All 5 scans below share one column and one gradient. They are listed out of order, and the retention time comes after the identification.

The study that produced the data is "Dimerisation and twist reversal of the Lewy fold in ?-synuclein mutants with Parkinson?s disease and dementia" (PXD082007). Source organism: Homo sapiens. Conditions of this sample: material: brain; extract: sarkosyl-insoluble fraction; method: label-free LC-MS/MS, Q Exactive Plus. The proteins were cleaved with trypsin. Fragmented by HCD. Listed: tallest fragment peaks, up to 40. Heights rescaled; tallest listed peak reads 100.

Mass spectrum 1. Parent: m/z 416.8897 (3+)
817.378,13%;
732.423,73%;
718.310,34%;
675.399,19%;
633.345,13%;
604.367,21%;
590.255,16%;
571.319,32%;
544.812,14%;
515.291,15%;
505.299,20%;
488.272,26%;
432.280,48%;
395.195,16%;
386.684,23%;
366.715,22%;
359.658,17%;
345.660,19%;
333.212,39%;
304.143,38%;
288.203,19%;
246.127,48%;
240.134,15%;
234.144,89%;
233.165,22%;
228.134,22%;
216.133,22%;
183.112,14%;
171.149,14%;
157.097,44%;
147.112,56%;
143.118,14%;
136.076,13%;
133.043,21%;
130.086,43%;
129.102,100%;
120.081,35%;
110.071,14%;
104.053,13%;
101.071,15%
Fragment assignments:
y1-H2O	129.102
y2	234.144
y1	147.112
a2	246.127
y4	432.280
y1-NH3	130.086
y3	333.212
b5	718.310
y8^2	488.272
y2-H2O	216.133
int QV	228.134
a1	133.043
b5^2	359.658
b4	590.255
Q immonium	101.071
y9^2	544.812
b6	817.378
ID: C[Carbamidomethyl]IRC[Carbamidomethyl]QVVVSK, probability 99%
Retention time: 30.1 min

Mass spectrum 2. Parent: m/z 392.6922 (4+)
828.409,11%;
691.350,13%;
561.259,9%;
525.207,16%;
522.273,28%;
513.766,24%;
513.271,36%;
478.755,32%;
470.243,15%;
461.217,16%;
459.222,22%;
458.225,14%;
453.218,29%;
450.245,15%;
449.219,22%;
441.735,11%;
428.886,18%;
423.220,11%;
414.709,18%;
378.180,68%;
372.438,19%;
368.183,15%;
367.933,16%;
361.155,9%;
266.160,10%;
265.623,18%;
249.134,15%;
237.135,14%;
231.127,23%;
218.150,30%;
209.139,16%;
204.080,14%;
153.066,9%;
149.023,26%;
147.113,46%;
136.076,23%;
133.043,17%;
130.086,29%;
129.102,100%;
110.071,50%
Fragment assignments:
y1-H2O	129.102
y3	378.180
H immonium	110.071
y1	147.113
b10-H2O^2	513.271
b9^2	478.755
y2	218.150
y1-NH3	130.086
b10^2	522.273
Y immonium	136.076
C(cam) immonium	133.043
y4-CH4SO	461.217
int HV-CO	209.139
b2-NH3	249.134
b8^2	450.245
b9-NH3^2	470.243
int HV	237.135
b8-NH3^2	441.735
b2	266.160
y3-NH3	361.155
ID: KHVSRAYGGSM[Oxidation]C[Carbamidomethyl]AK, probability 99%
Retention time: 15.7 min

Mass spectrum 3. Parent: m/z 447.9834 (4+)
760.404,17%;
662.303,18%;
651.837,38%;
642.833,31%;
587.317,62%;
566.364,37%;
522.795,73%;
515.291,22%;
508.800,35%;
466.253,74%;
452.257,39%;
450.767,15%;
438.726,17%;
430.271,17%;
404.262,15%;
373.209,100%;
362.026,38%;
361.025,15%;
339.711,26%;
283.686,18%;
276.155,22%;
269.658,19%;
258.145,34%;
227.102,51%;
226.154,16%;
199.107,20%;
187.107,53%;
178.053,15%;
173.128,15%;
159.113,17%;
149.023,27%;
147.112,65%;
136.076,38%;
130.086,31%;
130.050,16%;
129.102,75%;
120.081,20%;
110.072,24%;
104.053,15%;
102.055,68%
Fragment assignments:
y3	373.209
y1-H2O	129.102
b8^2	466.253
b9^2	522.795
E immonium	102.055
y1	147.112
b10^2	587.317
y3^2	187.107
int PE	227.102
b11^2	651.837
Y immonium	136.076
y2-H2O	258.145
y1-NH3	130.086
b11-H2O^2	642.833
y2	276.155
int PE-CO	199.107
int PK	226.154
ID: SGPKERIYLEENPEK, probability 99%
Retention time: 53.6 min

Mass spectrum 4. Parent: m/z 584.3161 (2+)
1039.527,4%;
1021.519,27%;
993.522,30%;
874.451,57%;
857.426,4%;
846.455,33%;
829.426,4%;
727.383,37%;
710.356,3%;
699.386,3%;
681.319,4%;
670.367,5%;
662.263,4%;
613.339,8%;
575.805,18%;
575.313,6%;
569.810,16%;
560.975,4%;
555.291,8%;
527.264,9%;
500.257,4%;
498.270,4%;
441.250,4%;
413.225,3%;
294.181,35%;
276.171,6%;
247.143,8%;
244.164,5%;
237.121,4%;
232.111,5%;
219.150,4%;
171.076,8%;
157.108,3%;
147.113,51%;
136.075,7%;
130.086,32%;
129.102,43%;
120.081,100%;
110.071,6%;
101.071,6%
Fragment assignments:
F immonium	120.081
b8	874.451
y1	147.113
y1-H2O	129.102
b7	727.383
y2	294.181
a8	846.455
y1-NH3	130.086
y9-H2O	993.522
b9	1021.519
precursor-NH3^2	575.805
b5	613.339
y5	555.291
precursor-H2O^2	575.313
y2-H2O	276.171
Q immonium	101.071
b6	670.367
b4	500.257
y4	498.270
y3	441.250
b8-NH3	857.426
a7	699.386
b7-NH3	710.356
b3	413.225
ID: RQQSLGGFFK, probability 99%
Retention time: 86.1 min

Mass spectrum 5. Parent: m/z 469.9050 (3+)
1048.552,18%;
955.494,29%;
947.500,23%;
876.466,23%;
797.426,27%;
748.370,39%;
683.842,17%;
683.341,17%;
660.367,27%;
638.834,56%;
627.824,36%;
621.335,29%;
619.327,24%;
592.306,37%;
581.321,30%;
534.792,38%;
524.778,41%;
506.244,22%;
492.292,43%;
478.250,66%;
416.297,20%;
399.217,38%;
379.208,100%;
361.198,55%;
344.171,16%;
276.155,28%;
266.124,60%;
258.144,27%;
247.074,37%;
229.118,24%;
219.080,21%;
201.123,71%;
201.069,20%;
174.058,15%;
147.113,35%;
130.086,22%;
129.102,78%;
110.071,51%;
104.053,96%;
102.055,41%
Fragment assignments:
M immonium	104.053
y1-H2O	129.102
y11^2	638.834
E immonium	102.055
y9^2	524.778
y6	748.370
b2	247.074
y1	147.113
y10^2	581.321
y2	276.155
y2-H2O	258.144
y5	619.327
y7	876.466
y8	947.500
y1-NH3	130.086
y4	506.244
a2	219.080
y9	1048.552
ID: MDLTAKELTEEK, probability 99%
Retention time: 79.1 min